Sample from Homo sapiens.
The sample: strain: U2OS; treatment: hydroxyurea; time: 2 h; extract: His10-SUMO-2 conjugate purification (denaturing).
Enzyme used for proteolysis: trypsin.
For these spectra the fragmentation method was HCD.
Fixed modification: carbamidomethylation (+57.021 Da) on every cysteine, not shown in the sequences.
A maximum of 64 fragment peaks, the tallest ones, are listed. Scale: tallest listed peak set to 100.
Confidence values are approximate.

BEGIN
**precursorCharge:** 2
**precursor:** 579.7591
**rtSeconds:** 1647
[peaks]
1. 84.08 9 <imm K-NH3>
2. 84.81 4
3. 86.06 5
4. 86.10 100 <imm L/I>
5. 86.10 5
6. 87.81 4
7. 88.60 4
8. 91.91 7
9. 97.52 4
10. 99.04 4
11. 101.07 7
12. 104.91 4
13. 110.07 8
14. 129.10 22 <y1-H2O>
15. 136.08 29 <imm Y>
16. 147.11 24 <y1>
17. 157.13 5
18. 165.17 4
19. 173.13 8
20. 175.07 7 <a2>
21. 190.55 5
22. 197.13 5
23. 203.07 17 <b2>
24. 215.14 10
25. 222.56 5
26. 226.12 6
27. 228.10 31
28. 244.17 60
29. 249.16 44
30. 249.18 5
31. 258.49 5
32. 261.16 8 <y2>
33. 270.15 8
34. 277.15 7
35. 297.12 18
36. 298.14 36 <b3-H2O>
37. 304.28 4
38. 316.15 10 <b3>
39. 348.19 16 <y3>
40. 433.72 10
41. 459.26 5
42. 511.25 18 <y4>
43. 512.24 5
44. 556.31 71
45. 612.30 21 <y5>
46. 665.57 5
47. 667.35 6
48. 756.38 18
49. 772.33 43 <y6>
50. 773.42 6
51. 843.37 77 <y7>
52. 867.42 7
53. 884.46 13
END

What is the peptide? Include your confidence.
DSIACTYSNK (prob. 99%)